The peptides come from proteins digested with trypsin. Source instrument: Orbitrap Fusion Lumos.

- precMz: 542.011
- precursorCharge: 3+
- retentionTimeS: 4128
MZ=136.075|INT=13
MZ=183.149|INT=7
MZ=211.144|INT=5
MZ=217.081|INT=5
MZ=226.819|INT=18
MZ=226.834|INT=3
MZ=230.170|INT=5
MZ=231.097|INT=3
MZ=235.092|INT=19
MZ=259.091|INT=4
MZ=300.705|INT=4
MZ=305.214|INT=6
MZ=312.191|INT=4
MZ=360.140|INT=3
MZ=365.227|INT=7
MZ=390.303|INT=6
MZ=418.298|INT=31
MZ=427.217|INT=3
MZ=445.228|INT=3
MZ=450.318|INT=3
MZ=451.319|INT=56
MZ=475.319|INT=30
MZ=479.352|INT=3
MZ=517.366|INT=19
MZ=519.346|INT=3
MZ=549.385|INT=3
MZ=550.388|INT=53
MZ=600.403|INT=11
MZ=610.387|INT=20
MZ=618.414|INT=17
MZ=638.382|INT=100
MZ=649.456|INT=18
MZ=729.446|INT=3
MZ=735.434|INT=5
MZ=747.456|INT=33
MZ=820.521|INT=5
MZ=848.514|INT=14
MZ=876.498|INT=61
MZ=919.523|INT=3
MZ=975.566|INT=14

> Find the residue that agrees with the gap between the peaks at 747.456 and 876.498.
Observed 129.042, residue mass 129.043, matched to glutamate (E).

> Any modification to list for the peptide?
Yes; a TMTpro tag on the N-terminus and a TMTpro tag on K9.

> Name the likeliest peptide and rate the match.
[+304.2071]-IVTEEVVVK[+304.2071] (99%)

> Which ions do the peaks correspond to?
b5 at 876.498; y1 at 451.319; y2 at 550.388; b4 at 747.456; b1 at 418.298; b2 at 517.366; y3 at 649.456; b3 at 618.414; b6 at 975.566; b3-H2O at 600.403; a1 at 390.303; tag ion at 305.214; EE internal at 259.091; b4-H2O at 729.446; TE internal at 231.097; TEE internal at 360.140

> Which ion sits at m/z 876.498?
Assignment for m/z 876.498: b5, i.e. the first 5 residues (IVTEE), charge 1+.

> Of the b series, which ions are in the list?
b1, b2, b3, b4, b5 and b6.